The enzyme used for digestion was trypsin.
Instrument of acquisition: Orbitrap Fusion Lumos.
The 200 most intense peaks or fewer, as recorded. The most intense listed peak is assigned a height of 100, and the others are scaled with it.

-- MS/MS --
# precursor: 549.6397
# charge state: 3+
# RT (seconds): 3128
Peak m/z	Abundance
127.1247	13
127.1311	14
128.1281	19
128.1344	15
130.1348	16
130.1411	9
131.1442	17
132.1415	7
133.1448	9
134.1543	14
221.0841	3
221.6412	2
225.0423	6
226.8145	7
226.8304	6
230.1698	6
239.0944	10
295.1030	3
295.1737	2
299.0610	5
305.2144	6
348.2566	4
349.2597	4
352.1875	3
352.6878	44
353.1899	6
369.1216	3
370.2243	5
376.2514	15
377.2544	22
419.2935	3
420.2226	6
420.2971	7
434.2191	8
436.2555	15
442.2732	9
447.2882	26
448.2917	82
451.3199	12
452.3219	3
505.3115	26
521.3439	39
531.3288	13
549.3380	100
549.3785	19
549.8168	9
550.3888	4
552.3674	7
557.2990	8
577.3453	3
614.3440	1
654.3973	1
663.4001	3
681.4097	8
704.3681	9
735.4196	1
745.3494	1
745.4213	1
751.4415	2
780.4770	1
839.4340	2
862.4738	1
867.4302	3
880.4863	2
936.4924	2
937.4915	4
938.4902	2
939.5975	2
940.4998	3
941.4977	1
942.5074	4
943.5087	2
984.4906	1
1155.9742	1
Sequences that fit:
* (tmtpro)-HFDYVETK(tmtpro), firm
Modified residues: a TMTpro tag on the N-terminus and a TMTpro tag on K8
Elemental formula: C64[13C]14H117N13[15N]4O21
Error: +0.7 ppm
Share of listed intensity explained: 34%
Neutral mass: 1645.897 Da
Order taken from the database: none
Annotated peaks:
352.6878  b3 2+
128.1281  reporter ion
131.1442  reporter ion
130.1348  reporter ion
128.1344  reporter ion
127.1311  reporter ion
134.1543  reporter ion
127.1247  reporter ion
451.3199  y1
130.1411  reporter ion
442.2732  b1
133.1448  reporter ion
704.3681  b3
681.4097  y3
434.2191  b4 2+
552.3674  y2
132.1415  reporter ion
353.1899  b3 2+ 13C
305.2144  tag ion
663.4001  y3-H2O
867.4302  b4
452.3219  y1 13C
221.6412  b1 2+
295.1737  b2 2+
839.4340  a4
780.4770  y4